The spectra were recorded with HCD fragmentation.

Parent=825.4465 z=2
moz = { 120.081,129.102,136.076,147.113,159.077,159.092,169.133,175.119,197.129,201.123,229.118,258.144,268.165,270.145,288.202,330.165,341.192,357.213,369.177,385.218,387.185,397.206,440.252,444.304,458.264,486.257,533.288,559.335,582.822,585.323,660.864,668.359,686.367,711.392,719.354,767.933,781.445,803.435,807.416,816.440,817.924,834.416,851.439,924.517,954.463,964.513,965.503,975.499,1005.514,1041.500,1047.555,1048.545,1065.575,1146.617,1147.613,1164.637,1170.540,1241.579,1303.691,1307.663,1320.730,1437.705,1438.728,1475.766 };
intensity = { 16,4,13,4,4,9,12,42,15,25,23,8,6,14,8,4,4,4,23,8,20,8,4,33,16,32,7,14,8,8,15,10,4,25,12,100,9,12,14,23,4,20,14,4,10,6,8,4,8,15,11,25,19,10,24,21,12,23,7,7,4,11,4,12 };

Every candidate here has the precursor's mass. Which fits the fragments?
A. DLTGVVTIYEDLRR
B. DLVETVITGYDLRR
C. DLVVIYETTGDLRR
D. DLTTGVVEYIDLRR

A fits best. Matched b and y ions by option: 20 for A, 7 for B, 7 for C and 12 for D.

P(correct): 99%
Fragment ions: 136.076 is Y immonium | 159.077 is internal TG | 175.119 is y1 | 201.123 is a2 | 229.118 is b2 | 258.144 is internal TGV | 330.165 is b3 | 357.213 is internal TGVV | 369.177 is b4-H2O | 385.218 is internal DLR | 387.185 is b4 | 444.304 is y3 | 458.264 is a5 | 486.257 is b5 | 533.288 is y8++ | 559.335 is y4 | 582.822 is y9++ | 585.323 is b6 | 660.864 is y11++ | 668.359 is b7-H2O | 686.367 is b7 | 711.392 is y12++ | 767.933 is y13++ | 781.445 is b8-H2O | 816.440 is p-H2O++ | 834.416 is y6-NH3 | 851.439 is y6 | 964.513 is y7 | 1047.555 is y8-H2O | 1048.545 is y8-NH3 | 1065.575 is y8 | 1146.617 is y9-H2O | 1147.613 is y9-NH3 | 1164.637 is y9 | 1303.691 is y11-NH3 | 1320.730 is y11 | 1475.766 is b13